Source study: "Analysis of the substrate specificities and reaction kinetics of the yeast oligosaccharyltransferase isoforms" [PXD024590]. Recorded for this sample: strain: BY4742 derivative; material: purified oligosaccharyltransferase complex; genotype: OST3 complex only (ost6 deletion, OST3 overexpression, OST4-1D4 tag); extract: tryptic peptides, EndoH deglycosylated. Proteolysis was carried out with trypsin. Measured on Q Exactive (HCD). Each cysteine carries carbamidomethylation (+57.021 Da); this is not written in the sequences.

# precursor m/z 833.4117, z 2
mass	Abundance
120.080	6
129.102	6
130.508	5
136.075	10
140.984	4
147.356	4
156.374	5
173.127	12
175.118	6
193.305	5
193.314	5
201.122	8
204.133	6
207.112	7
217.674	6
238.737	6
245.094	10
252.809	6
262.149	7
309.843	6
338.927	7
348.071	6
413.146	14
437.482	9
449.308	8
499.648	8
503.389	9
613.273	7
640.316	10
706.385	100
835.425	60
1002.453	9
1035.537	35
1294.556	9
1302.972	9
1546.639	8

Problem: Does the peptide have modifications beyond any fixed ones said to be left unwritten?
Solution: Yes. To report: oxidation on M6.

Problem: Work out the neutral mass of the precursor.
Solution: 1664.809 Da, obtained as 2 × (m/z − 1.00728).

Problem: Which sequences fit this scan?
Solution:
  SLEGPM(ox)SIEPAYISR | near certain, 99%

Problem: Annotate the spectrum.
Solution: [(136.075, "immonium Y"), (173.127, "a2"), (175.118, "y1"), (201.122, "b2"), (245.094, "int PM(ox)"), (262.149, "y2"), (640.316, "y11^2+"), (706.385, "y6"), (835.425, "y7"), (1035.537, "y9")]

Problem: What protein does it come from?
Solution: Nucleoporin NUP170 (NUP170, P38181), residues 386 to 400.

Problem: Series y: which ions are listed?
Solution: y1, y2, y6, y7, y9 and y11.

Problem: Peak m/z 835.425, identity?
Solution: m/z 835.425 = y7; the last 7 residues (EPAYISR), charge 1+.

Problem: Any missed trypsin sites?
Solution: No.